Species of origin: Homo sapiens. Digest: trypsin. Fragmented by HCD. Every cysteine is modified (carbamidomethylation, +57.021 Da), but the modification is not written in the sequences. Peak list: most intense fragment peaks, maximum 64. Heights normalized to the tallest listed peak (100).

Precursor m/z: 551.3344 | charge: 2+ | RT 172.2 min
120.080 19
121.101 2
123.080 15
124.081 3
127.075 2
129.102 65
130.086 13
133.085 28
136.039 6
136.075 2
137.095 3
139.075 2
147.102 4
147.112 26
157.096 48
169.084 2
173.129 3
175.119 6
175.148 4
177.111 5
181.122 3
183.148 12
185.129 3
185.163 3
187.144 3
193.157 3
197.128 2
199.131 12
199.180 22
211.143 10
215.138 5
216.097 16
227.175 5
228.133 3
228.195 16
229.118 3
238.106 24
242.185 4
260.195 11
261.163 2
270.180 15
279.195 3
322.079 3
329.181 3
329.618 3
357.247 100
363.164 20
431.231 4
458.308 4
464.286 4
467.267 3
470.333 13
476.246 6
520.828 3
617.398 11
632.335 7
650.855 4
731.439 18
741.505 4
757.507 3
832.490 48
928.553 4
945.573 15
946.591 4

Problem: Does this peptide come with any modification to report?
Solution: Yes, report carbamylation on the N-terminus.

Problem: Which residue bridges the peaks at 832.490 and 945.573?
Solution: The two peaks differ by 113.083; this matches leucine or isoleucine (L/I), residue mass 113.084.

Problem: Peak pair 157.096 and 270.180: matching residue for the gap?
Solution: The gap equals 113.084 and corresponds to leucine or isoleucine (L/I), which has a residue mass of 113.084.

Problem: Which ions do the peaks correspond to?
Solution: 147.112 [y1] | 260.195 [y2] | 357.247 [y3] | 470.333 [y4] | 617.398 [y5] | 731.439 [y6] | 832.490 [y7] | 945.573 [y8] | 157.096 [b1] | 270.180 [b2] | 632.335 [b5] | 130.086 [y1-NH3] | 928.553 [y8-NH3] | 464.286 [y8-H2O²⁺] | 129.102 [a1] | 242.185 [a2] | 183.148 [int LP-CO] | 187.144 [int LT-CO] | 197.128 [int LT-H2O] | 211.143 [int LP] | 215.138 [int LT] | 216.097 [int TN] | 329.181 [int LTN] | 363.164 [int TNF] | 476.246 [int LTNF] | 120.080 [immonium F]

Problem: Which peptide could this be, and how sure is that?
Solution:
* [Carbamyl]-LLTNFLPLK: 0.99